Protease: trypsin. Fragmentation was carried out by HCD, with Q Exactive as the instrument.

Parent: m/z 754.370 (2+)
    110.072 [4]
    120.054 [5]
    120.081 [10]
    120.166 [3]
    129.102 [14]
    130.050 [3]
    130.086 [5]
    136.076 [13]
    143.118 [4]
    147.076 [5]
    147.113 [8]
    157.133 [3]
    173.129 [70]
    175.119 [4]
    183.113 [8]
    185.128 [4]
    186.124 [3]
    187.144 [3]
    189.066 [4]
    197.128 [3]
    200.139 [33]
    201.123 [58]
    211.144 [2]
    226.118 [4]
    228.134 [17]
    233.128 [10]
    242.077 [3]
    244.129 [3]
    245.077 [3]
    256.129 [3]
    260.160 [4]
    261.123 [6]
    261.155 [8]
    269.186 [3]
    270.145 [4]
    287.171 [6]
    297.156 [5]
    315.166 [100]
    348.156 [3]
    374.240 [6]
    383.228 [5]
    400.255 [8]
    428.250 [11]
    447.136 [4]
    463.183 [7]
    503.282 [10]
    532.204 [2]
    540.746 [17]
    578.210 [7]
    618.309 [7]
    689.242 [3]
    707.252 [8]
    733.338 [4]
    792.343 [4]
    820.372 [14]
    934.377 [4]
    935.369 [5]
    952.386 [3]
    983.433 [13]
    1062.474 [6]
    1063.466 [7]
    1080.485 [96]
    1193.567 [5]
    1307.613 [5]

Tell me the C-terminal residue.
That is lysine (K).

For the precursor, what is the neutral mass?
1506.725 Da = 2 × (m/z − 1.00728).

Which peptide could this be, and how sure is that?
SLNLPYSDDELNK 99%

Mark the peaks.
y1-H2O at 129.10; y1-NH3 at 130.09; Imm-Y at 136.08; y1 at 147.11; a2 at 173.13; b2-H2O at 183.11; internal LN-CO at 200.14; b2 at 201.12; internal LP at 211.14; internal LN at 228.13; internal PY-CO at 233.13; y2-NH3 at 244.13; internal DE at 245.08; internal PY at 261.12; y2 at 261.16; a3 at 287.17; b3-H2O at 297.16; b3 at 315.17; internal PYS at 348.16; y3 at 374.24; a4 at 400.26; b4 at 428.25; internal SDDE at 447.14; internal PYSD at 463.18; y4 at 503.28; y9++ at 540.75; internal PYSDD at 578.21; y5 at 618.31; internal PYSDDE at 707.25; y6 at 733.34; y7 at 820.37; y8 at 983.43; y9-H2O at 1062.47; y9-NH3 at 1063.47; y9 at 1080.49; y10 at 1193.57; y11 at 1307.61

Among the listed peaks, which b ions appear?
b2, b3 and b4.

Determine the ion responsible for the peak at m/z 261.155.
The peak at m/z 261.155 is assigned to y2, which represents the last 2 residues (NK), charge 1+.